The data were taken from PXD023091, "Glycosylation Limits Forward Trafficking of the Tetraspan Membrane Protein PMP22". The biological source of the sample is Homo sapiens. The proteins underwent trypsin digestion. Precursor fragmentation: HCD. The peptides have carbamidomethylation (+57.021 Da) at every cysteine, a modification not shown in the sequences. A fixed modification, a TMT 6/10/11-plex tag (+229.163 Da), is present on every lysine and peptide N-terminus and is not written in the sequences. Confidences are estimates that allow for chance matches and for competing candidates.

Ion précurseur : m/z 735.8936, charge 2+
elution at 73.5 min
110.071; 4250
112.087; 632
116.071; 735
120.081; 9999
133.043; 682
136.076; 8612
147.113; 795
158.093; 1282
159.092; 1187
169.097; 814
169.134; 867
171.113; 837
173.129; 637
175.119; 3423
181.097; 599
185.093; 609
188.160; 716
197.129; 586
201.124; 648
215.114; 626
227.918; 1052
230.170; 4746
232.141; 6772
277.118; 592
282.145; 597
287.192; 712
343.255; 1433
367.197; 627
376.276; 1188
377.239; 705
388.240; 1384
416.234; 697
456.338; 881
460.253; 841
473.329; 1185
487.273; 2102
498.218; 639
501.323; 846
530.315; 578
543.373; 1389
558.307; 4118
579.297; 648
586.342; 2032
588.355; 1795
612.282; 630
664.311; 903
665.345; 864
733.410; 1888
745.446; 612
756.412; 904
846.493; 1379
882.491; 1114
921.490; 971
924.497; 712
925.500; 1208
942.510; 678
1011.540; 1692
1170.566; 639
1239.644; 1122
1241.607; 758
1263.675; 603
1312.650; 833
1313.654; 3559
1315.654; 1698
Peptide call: GTISFFEIDGR (confidence 99%)
Molecular formula: C64[13C]4H104N15[15N]O20
Calculated mass: 1469.7717 Da
Share of listed intensity explained: 39%
Bonds covered: 8 of 10
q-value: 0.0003
Protein: Histone acetyltransferase KAT5 (KAT5, Q92993)
Order taken from the database: I8-D9
Annotation:
- 112.09: imm R-NH3
- 120.08: imm F
- 158.09: y1-NH3
- 175.12: y1
- 215.11: y2-NH3
- 230.17: intact tag
- 232.14: y2
- 287.19: b1
- 388.24: b2
- 460.25: y4
- 473.33: a3
- 501.32: b3
- 588.36: b4
- 882.49: b6
- 1011.54: b7
- 1239.64: b9